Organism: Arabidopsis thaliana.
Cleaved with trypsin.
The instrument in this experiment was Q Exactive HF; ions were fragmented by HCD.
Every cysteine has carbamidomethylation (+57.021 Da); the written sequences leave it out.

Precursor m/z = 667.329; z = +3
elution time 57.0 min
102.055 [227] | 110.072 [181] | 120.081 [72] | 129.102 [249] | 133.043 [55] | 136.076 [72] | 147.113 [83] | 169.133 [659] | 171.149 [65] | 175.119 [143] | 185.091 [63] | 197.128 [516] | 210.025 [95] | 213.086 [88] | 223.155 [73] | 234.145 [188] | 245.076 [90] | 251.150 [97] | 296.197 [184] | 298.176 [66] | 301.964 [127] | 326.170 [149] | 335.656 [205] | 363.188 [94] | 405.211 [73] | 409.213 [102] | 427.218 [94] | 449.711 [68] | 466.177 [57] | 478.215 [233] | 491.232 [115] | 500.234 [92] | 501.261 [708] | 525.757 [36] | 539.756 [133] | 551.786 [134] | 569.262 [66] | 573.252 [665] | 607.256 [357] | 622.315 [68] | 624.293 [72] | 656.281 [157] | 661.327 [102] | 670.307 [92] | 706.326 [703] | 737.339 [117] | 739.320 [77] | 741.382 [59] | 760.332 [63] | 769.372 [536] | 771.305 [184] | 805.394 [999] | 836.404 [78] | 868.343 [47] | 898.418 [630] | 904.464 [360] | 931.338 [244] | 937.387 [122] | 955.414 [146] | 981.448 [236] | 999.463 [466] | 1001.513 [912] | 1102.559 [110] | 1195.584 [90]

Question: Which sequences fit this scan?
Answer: KDEEAPVETPVVVEDESK
Confidence in the match: 0.99

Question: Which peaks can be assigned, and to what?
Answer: [(102.055, "E immonium"), (129.102, "y1-H2O"), (147.113, "y1"), (169.133, "internal PV-CO"), (197.128, "internal PV"), (234.145, "y2"), (245.076, "internal DE"), (296.197, "internal PVV"), (298.176, "internal TPV"), (326.170, "internal PVE"), (335.656, "b6++"), (363.188, "y3"), (427.218, "internal PVET"), (449.711, "b8++"), (478.215, "y4"), (491.232, "b9-H2O++"), (500.234, "b9++"), (501.261, "y9++"), (539.756, "b10-H2O++"), (551.786, "y10++"), (573.252, "b5"), (607.256, "y5"), (661.327, "parent-H2O+++"), (670.307, "b6"), (706.326, "y6"), (741.382, "a7"), (769.372, "b7"), (805.394, "y7"), (898.418, "b8"), (904.464, "y8"), (981.448, "b9-H2O"), (999.463, "b9"), (1001.513, "y9"), (1102.559, "y10"), (1195.584, "b11")]